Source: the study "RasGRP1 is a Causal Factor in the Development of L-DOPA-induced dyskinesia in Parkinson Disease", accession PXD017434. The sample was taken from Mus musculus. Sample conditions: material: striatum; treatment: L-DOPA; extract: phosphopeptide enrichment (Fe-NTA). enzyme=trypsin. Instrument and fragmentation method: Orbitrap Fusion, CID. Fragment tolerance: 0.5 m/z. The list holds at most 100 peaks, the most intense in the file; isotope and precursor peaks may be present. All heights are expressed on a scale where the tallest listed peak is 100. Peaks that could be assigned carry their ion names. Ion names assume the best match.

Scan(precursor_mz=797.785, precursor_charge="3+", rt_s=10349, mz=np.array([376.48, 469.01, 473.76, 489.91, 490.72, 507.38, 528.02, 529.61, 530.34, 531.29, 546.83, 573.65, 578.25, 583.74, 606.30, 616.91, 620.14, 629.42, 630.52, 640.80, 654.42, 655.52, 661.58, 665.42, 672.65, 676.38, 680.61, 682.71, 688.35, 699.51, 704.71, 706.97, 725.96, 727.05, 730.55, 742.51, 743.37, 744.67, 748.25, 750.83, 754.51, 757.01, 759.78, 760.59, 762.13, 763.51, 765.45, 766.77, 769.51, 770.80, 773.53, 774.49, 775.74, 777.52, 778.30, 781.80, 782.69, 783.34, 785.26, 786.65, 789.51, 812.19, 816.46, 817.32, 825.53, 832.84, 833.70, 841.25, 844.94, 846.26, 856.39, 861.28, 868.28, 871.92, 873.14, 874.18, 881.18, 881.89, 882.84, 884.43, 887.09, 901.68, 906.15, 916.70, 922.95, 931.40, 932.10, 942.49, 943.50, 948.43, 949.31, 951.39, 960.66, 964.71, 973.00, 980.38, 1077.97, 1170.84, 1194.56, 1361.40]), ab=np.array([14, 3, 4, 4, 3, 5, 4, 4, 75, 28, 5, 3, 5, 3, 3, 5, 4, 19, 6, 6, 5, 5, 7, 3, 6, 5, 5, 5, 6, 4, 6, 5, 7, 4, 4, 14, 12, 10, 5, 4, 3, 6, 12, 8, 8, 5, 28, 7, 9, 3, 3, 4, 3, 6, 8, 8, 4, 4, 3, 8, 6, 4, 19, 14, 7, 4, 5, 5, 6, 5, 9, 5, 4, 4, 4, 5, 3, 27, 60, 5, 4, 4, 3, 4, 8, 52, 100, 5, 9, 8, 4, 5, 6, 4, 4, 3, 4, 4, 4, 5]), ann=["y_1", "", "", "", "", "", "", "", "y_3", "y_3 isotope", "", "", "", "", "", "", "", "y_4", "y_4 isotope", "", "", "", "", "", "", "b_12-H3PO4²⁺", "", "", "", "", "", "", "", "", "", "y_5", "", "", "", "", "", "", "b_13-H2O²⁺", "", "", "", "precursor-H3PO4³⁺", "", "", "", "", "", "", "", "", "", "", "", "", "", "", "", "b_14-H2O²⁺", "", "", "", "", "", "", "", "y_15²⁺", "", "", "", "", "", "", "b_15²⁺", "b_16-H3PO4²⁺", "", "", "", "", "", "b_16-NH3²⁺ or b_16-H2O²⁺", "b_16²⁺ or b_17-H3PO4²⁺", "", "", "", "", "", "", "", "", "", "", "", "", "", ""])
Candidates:
* [+229.1629]-RGS[+79.9663]ALGIGAVEESLIVPGK[+229.1629] (0.85)
* something else (0.15)
Calculated monoisotopic mass: 2390.3340 Da
Share of listed intensity explained: 41%
Precursor neutral mass: 2390.333 Da